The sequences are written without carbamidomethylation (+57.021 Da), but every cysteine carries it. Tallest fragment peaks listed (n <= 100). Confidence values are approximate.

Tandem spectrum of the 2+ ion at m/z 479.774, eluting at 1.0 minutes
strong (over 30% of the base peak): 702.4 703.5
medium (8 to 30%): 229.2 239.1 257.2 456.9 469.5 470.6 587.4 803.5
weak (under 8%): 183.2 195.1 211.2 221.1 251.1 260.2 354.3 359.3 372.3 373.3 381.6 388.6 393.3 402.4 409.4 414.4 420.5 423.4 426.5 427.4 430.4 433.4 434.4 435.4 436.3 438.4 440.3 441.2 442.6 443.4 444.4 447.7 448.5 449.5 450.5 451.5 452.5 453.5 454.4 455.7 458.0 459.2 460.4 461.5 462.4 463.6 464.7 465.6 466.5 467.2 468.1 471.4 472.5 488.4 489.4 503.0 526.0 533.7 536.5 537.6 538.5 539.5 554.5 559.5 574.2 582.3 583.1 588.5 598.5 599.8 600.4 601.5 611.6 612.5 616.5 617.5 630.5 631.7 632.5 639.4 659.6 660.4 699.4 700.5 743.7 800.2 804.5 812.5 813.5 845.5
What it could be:
#1 (ac)-ITDVEVLK | moderate, 80%
Ion assignments: 229.2 [a2] | 239.1 [b2-H2O] | 257.2 [b2] | 260.2 [y2] | 354.3 [b3-H2O] | 359.3 [y3] | 372.3 [b3] | 373.3 [b3 isotope] | 470.6 [prec-H2O 2+] | 488.4 [y4] | 489.4 [y4 isotope] | 582.3 [b5-H2O] | 587.4 [y5] | 588.5 [y5 isotope] | 699.4 [b6] | 702.4 [y6] | 703.5 [y6 isotope] | 803.5 [y7] | 804.5 [y7 isotope] | 812.5 [b7]

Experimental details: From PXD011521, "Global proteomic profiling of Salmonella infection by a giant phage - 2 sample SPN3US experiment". Enzymatic digestion was performed using trypsin. The instrument used was LTQ Orbitrap Velos. Fragment tolerance: 0.5 m/z.